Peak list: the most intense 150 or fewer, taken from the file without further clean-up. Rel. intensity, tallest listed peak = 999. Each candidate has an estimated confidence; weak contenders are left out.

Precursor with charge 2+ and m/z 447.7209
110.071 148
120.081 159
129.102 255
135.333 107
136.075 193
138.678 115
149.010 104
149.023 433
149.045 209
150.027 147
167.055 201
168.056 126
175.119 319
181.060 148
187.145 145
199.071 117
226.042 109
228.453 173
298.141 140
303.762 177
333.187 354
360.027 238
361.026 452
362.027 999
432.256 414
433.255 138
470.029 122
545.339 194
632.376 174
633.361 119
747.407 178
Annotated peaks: y1 +R (175.119), y3 +AS (333.187), y4 +V (432.256), y5 +L (545.339), y6 +S (632.376), y7 +D (747.407), b2-CH4SO (199.071), y4 13C (433.255)
Leading candidate: M[Oxidation]DSLVASR
Conf.: near certain, 99%
Mods: oxidation on M1
Formula: C35H63N11O14S
Share of listed intensity explained: 27%

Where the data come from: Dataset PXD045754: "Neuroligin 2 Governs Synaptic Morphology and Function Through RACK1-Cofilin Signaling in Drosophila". Organism: Drosophila melanogaster. The sample: extract: affinity pull-down. Enzyme used for proteolysis: trypsin. MS2 spectra: HCD, acquired on Q Exactive.